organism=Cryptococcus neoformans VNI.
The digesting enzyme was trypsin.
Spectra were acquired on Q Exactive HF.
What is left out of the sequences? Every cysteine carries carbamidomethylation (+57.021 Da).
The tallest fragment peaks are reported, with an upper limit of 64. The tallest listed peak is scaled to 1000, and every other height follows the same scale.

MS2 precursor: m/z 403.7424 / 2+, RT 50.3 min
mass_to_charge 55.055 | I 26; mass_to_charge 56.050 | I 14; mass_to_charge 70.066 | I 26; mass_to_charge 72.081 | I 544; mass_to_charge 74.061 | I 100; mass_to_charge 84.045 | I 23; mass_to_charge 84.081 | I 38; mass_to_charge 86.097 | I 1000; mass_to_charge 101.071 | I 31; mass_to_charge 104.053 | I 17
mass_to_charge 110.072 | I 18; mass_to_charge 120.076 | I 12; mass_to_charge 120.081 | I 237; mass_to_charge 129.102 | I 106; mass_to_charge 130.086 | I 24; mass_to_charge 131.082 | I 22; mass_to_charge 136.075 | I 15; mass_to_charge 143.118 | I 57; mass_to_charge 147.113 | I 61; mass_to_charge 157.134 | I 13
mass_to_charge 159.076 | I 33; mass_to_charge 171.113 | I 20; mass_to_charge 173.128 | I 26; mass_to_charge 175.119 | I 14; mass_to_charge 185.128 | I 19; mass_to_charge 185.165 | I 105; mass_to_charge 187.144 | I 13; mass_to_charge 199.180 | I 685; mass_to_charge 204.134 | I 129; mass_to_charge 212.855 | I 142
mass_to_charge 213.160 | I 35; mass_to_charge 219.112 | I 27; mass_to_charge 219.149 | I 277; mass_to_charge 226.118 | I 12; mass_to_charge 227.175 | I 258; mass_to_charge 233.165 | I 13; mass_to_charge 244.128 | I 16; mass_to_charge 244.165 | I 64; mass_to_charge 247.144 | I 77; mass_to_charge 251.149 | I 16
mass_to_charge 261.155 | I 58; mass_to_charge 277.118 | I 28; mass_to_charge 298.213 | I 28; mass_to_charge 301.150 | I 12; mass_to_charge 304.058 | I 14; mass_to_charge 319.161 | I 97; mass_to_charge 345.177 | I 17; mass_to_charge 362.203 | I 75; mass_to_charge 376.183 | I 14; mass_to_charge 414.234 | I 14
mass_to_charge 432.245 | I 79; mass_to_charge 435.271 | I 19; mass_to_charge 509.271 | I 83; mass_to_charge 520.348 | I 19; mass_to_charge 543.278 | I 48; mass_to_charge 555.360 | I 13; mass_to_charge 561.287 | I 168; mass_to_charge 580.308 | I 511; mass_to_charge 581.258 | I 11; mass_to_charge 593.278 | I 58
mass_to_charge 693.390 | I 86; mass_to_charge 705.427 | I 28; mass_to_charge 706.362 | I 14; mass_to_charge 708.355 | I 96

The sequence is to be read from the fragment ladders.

Given a precursor m/z of 403.7424 and a charge of 2+, the neutral mass equals 805.470 Da.

y-ion ladder, read starting at the C-terminus, from H2O plus a proton (19.018):
y1 147.113: +128.095 = K
y2 261.155: +114.042 = N
y3 362.203: +101.048 = T
y4 509.271: +147.068 = F
y5 580.308: +71.037 = A
y6 693.390: +113.082 = L/I
Difference between MH+ and the last y ion: 113.09 = L/I

We read the b series from the N-terminus, starting from a proton (1.007):
b2 227.175: +226.168 = maybe L/I + L/I
b3 298.213: +71.038 = A

We match the spectrum to LLAFTNK, calculated mass 805.470 Da. These steps cannot tell L from I.

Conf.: 99%
Fragment matches: {"74.061": "Imm-T", "84.081": "Imm-K-NH3", "86.097": "Imm-L/I", "120.081": "Imm-F", "129.102": "y1-H2O", "130.086": "y1-NH3", "147.113": "y1", "157.134": "int LA-CO", "185.128": "int LA", "199.180": "a2", "219.112": "int AF", "227.175": "b2", "244.128": "y2-NH3", "261.155": "y2", "298.213": "b3", "345.177": "y3-NH3", "362.203": "y3", "509.271": "y4", "580.308": "y5", "693.390": "y6"}